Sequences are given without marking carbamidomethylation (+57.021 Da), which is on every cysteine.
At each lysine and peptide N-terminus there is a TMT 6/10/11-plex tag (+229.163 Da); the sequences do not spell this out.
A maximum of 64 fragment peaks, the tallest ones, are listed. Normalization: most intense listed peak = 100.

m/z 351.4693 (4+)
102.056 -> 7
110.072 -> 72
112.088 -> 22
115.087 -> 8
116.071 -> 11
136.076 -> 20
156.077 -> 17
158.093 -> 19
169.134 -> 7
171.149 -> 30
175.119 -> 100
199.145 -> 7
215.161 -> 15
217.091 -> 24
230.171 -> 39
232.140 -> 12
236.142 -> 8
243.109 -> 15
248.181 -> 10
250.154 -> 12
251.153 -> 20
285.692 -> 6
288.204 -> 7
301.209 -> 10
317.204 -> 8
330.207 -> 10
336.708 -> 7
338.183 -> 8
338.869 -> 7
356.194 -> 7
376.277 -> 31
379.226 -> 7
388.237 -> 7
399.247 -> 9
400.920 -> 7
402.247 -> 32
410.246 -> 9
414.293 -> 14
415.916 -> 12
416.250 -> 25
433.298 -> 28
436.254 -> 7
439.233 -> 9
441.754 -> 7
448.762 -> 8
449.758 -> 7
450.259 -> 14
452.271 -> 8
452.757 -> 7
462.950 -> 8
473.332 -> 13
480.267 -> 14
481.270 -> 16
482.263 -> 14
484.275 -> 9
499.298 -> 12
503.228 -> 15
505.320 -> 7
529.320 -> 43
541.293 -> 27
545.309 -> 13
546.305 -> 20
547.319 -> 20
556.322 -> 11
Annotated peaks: y1 +R at 175.119 | y4^2+ +ENK at 388.237 | y5^2+ +E at 452.757 | b4^2+ at 379.226 | b5^2+ +N at 436.254 | y1-17 at 158.093 | imm E at 102.056 | imm R-17 at 112.088 | whole tag at 230.171
Sequence: LREENKR (prob. 0.90)
Elemental formula: C54[13C]8H109N17[15N]2O17
Monoisotopic mass: 1401.8458 Da
Precursor mass error: +1.6 ppm
Observed mass: 1401.848 Da
Order not shown by the fragments: L1-R2

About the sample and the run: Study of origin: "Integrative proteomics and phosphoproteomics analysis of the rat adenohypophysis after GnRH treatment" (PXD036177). Origin (species): Rattus norvegicus. Enzyme used for proteolysis: trypsin. The instrument was Q Exactive HF, and the fragmentation method was HCD.